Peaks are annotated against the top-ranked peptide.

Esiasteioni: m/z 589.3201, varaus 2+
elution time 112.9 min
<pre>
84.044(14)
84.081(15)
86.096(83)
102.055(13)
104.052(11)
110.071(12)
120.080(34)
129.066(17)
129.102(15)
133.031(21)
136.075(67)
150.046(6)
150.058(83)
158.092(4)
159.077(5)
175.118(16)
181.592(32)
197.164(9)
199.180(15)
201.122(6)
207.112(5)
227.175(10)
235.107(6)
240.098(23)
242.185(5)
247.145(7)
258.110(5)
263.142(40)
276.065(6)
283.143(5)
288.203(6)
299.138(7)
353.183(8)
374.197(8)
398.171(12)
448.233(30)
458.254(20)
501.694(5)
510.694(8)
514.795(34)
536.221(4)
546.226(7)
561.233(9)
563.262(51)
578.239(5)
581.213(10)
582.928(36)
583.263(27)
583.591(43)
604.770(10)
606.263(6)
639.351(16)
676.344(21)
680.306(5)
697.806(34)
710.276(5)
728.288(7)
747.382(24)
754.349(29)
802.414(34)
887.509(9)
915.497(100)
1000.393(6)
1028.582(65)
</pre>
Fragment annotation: y1 (150.058) | y2 (263.142) | b2 (242.185) | b5 (639.351) | b6 (802.414) | b7 (915.497) | b7++ (458.254) | b8 (1028.582) | b8++ (514.795) | internal LI-CO (199.180) | internal LS (201.122) | internal SF-CO (207.112) | internal LI (227.175) | internal SF (235.107) | internal SFY (398.171) | internal SFYY (561.233) | immonium K-NH3 (84.081) | immonium L/I (86.096) | immonium M (104.052) | immonium F (120.080) | immonium Y (136.075)
Possible sequences:
* KLSFYYLIM	98%
Modified residues: none
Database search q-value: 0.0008
Protein: Alpha-2-macroglobulin (A2M, P01023)
Observed mass: 1176.626 Da
Order not shown by the fragments: K1-L2, S3-Y5

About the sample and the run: In terms of species, the sample is from Homo sapiens. Proteins were subjected to digestion with trypsin. Precursors were fragmented using HCD; instrument: Orbitrap Eclipse.